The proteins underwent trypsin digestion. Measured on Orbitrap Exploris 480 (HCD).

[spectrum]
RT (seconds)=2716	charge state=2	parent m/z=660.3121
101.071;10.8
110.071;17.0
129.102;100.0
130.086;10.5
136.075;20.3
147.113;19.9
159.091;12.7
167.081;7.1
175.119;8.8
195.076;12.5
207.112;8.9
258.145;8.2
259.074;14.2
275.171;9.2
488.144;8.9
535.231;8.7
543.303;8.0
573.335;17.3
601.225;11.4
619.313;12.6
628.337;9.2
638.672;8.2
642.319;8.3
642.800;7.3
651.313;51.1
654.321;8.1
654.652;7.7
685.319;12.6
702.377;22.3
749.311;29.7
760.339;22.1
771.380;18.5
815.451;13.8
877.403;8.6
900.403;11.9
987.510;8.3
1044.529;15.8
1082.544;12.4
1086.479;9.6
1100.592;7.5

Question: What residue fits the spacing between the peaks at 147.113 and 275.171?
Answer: The interval measures 128.058 and matches glutamine (Q), residue mass 128.059.

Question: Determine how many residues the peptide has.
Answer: 11 residues long.

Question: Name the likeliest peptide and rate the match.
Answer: QM(+15.99)DNLEANLQK - 0.90

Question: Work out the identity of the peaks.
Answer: 101.071 a1+, 129.102 y1-H2O+, 130.086 y1-NH3+, 147.113 y1+, 258.145 y2-NH3+, 259.074 b2-NH3+, 275.171 y2+, 488.144 b4-NH3+, 573.335 y5+, 601.225 b5-NH3+, 651.313 parent-H2O++, 702.377 y6+, 1044.529 y9+
Probably mixed in: KNDLTGSVTAIKPDEM(+15.99)NK (3+, m/z 659.67): 749.311 y6+, 877.403 y7+, 987.510 b10+, 1100.592 b11+